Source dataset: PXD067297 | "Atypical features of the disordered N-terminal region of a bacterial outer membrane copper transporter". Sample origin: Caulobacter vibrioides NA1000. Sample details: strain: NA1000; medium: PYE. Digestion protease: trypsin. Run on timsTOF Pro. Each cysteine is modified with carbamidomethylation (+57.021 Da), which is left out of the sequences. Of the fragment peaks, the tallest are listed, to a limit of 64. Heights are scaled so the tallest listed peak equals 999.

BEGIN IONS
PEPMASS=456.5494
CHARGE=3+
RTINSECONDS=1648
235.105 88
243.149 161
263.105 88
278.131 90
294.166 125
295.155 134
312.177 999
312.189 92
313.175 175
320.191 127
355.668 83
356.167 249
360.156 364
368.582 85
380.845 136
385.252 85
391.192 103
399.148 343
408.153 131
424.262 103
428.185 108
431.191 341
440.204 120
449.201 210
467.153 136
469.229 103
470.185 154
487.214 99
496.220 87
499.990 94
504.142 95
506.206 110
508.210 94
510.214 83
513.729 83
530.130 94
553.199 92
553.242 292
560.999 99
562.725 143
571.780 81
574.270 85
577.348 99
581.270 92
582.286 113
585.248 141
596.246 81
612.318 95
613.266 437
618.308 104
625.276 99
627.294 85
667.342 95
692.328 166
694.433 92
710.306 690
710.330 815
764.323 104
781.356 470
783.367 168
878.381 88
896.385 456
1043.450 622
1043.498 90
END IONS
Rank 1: NLPFDAPGEDHR (near certain)
PTMs: none
Chemical formula: C59H86N18O20
Error: -0.2 ppm
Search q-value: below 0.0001
Organism: Caulobacter vibrioides
Stretches of unproven order: L2-P3, G8-D10, H11-R12
Fragment assignments: 312.177 [y2]; 613.266 [y5]; 355.668 [y6++]; 781.356 [y7]; 896.385 [y8]; 1043.450 [y9]; 627.294 [y11++]; 294.166 [y2-H2O]; 295.155 [y2-NH3]; 596.246 [y5-NH3]; 764.323 [y7-NH3]; 878.381 [y8-H2O]; 360.156 [internal PFD]; 399.148 [internal PGED]; 431.191 [internal PFDA]